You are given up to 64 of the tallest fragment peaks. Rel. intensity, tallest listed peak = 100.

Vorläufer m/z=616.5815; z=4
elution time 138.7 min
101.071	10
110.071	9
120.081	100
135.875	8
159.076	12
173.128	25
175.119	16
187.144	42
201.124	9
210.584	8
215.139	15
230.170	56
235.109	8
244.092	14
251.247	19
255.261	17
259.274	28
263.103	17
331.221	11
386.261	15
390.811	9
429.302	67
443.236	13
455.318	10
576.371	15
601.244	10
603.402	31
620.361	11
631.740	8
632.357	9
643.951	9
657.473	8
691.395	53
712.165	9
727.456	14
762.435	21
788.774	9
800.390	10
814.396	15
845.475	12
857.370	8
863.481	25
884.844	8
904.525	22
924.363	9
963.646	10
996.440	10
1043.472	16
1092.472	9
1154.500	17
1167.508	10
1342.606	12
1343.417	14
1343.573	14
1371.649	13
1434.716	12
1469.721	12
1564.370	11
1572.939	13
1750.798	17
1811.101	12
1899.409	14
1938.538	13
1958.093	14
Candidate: AK[+229.1629]FDATLVSLQDQLEDERR
Match confidence: 0.90
Calculated monoisotopic mass: 2462.2968 Da | Mass error: +0.0 ppm | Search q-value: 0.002 | Protein's organism: Mytilus galloprovincialis | Observed mass: 2462.297 Da
Fragment ions: Imm-F (120.081); b2 (429.302); cleaved tag (230.170); b4 (691.395); b6 (863.481); b5 (762.435); y1 (175.119); y8-NH3 (1043.472); b3 (576.371); y11-NH3 (1371.649); y3-NH3 (443.236); b6-H2O (845.475); y12-H2O (1469.721); int(K[+229.1629]FD) (620.361); y2 (331.221); Imm-Q (101.071); y6-NH3 (800.390)

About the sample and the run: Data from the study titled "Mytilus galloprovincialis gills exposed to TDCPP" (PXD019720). Sample source (organism): Mytilus galloprovincialis. The sample: run type: fraction series; material: gills; mixed conditions: control, solvent control (acetone) and TDCPP 10 µg/L at 7 and 28 days; extract: high pH reversed-phase peptide fraction; fraction: fraction 4. Proteins were cut into peptides with trypsin. Spectra from LTQ Orbitrap Elite.